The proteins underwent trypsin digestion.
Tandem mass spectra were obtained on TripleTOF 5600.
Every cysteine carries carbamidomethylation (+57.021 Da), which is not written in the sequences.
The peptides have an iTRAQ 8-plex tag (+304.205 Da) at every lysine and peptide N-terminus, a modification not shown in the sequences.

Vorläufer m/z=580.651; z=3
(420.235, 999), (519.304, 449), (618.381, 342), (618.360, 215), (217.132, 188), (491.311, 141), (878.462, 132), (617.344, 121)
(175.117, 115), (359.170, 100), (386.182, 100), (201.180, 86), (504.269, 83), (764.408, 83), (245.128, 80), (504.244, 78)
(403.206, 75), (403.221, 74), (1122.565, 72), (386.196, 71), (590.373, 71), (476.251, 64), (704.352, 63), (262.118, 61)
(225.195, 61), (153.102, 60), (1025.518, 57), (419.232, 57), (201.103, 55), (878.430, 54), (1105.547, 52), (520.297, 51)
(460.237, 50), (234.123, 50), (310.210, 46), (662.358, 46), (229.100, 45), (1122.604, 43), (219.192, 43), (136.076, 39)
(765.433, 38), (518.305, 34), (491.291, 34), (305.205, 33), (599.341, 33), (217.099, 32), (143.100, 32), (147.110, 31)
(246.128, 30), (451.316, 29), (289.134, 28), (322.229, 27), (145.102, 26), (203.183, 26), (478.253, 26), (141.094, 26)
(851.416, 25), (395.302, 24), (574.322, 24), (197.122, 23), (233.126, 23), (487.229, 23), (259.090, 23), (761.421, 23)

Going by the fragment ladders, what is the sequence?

The precursor m/z of 580.651 at charge 3+ translates to a neutral mass of 1738.931 Da.

Starting from water plus a proton (19.018), the y series reads from the C-terminus:
y1 175.117: +156.099 = R
y3 403.206: +228.089 = perhaps M + P, or N + N (order unknown)
y4 504.269: +101.063 = T
y5 617.344: +113.075 = L/I
y6 764.408: +147.064 = F
y7 878.462: +114.054 = N
y8 1025.518: +147.056 = F
y9 1122.565: +97.047 = P
Interval from the last y ion to the full peptide (MH+): 617.37 = an unread stretch

b series read N-terminus first; origin at a proton (1.007):
b1 420.235: +419.228 = D with the terminal +304.21
b2 519.304: +99.069 = V
b3 618.381: +99.077 = V

From these steps alone: DVVPFNFLT[228.089 Da]R. L = Leu or Ile.

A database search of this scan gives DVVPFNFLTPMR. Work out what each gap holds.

228.089 = PM (calculated 228.093)
Whole peptide: calculated 1738.938 Da, measured 1738.931.

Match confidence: secure, 99%
Fragment annotation:
ion	m/z
y1	175.117
internal PM-CO	201.103
internal PF-CO	217.132
internal PM	229.100
internal FN-CO	234.123
internal PF	245.128
internal FN	262.118
y2-NH3	289.134
internal PFN	359.170
y3-NH3	386.182
y3	403.206
b1	420.235
y4-NH3	487.229
a2	491.311
y4	504.269
b2	519.304
a3	590.373
y5-H2O	599.341
y5	617.344
b3	618.381
y6	764.408
y7	878.462
y8	1025.518
y9-NH3	1105.547
y9	1122.565